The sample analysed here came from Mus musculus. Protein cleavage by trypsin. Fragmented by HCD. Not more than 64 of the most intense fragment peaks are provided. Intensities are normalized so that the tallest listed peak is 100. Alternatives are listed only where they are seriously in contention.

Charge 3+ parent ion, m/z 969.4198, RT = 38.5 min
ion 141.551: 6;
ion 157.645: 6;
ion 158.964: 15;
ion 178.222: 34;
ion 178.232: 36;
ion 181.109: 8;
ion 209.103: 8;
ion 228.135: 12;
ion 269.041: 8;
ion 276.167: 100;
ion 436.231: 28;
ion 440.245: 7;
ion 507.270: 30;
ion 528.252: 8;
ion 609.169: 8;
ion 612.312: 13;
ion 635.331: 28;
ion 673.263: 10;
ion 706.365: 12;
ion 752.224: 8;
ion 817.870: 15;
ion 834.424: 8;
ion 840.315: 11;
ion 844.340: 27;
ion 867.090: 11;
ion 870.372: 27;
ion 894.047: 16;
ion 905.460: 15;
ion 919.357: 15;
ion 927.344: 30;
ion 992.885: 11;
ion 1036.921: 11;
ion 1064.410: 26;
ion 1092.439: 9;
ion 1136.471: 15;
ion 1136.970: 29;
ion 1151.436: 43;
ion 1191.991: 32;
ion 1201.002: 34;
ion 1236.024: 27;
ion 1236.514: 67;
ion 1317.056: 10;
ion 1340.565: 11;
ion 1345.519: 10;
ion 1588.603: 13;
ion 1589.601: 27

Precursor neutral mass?
Result 2905.238 Da; calc: (m/z − 1.00728) × 3.

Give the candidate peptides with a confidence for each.
VQAHAQAQAQADVGGEGHSHSC[Methylthio]YHDTR (high)

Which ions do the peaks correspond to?
- 181.109: int(AH-CO)
- 209.103: int(AH)
- 228.135: b2
- 276.167: y2
- 436.231: b4
- 507.270: b5
- 528.252: y4
- 635.331: b6
- 673.263: y11++
- 706.365: b7
- 834.424: b8
- 840.315: y6
- 844.340: y15++
- 905.460: b9
- 927.344: y7
- 992.885: y18-NH3++
- 1036.921: y19++
- 1064.410: y8
- 1092.439: y20-NH3++
- 1136.471: y21++
- 1136.970: y21++ iso1
- 1151.436: y9
- 1191.991: y22-NH3++
- 1236.024: y23++
- 1345.519: y11
- 1588.603: y14

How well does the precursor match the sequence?
A theoretical m/z of 969.4196 puts the error at +0.2 ppm.

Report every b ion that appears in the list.
b2, b4, b5, b6, b7, b8 and b9.

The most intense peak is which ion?
Peak m/z 276.167 -> y2: the last 2 residues (TR), charge 1+.

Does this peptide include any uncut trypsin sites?
No missed cleavages.